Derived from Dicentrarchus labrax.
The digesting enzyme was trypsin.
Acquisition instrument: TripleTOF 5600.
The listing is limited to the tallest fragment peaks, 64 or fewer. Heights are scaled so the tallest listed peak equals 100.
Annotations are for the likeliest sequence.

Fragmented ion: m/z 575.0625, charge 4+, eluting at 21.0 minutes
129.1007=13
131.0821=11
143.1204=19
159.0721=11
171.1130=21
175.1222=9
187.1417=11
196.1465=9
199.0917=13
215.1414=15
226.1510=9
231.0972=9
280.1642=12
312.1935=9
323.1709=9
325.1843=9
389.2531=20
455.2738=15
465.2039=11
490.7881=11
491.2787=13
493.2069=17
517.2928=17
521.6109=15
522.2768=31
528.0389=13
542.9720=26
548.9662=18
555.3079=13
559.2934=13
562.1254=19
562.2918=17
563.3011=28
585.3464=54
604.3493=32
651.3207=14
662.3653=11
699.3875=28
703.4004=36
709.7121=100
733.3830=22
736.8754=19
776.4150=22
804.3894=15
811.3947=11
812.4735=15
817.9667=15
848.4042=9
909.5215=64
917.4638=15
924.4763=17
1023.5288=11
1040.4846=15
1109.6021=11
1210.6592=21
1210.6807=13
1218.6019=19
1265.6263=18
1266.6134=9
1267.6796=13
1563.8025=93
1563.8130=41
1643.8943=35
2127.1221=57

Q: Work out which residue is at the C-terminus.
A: Arginine, i.e. R.

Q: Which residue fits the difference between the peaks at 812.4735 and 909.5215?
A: The two peaks differ by 97.0480; this matches proline (P), residue mass 97.0528.

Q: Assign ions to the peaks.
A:
m/z 175.1222: y1 +R
m/z 585.3464: y5
m/z 699.3875: y6 +N
m/z 812.4735: y7 +L
m/z 909.5215: y8 +P
m/z 455.2738: y8(2+)
m/z 490.7881: y9(2+) +A
m/z 1109.6021: y10 +E
m/z 555.3079: y10(2+)
m/z 1210.6592: y11 +T
m/z 662.3653: y12(2+) +L
m/z 817.9667: y15(2+) +PTL
m/z 2127.1221: y19
m/z 709.7121: y19(3+)
m/z 733.3830: y20(3+) +A
m/z 171.1130: b2 +VA
m/z 143.1204: a2
m/z 312.1935: int(PTL)
m/z 493.2069: int(PEEH)

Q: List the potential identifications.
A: VAPEEHPTLLTEAPLNPKANR
Probability: 99%
Lower-ranked matches: none
Looks chimeric with: SAPSIPKENFSC(+71.04)LTR (3+, m/z 574.29): y3 389.2531, y4 563.3011, b9 924.4763, y8 1040.4846, y10 1265.6263